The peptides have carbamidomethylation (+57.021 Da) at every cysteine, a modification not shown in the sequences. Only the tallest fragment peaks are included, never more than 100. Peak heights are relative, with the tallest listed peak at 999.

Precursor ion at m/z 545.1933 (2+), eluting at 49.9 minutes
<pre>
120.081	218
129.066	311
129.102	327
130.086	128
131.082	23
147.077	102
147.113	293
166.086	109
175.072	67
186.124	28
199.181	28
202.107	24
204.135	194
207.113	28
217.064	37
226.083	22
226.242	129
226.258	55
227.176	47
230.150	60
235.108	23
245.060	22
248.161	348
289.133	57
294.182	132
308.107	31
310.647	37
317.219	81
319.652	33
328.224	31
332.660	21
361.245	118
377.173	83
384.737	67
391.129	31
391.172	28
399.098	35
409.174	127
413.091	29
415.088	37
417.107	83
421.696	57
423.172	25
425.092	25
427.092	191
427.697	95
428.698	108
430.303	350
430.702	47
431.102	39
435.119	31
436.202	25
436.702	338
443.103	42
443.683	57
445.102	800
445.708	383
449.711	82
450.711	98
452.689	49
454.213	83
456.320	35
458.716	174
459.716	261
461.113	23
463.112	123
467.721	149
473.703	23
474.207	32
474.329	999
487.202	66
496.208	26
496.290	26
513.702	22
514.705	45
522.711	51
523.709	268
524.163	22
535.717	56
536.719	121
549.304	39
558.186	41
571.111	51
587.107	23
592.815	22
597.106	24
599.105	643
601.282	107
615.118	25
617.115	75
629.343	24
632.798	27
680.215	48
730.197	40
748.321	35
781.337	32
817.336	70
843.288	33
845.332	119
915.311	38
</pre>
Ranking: {"SSS(ph)M(ox)FCKF": "90%"}
Modifications: phosphorylation on S3 and oxidation on M4; Calculated monoisotopic mass: 1088.3708 Da; Error: +1.1 ppm; Matched intensity: 11%; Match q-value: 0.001; Observed mass: 1088.372 Da
Fragment annotation:
imm(F) 120.081
y2 294.182
y6-98^2 409.174
y1 166.086
y4 601.282
a2 147.077
y3 454.213
y6-98 817.336
b2 175.072
y7-98^2 452.689
y6 915.311
y5 748.321
b4-98 391.129
precursor-98^2 496.208
y3-18 436.202

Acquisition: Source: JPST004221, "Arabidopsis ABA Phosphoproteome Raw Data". Organism: Arabidopsis thaliana. The sample: strain: Col-0; genotype: wild type; material: shoot; treatment: abscisic acid (ABA); dose: 50 µM; time: 90 min; extract: phosphopeptide enrichment (HAMMOC). Protease used: trypsin. Spectra from Q Exactive, fragmentation method HCD.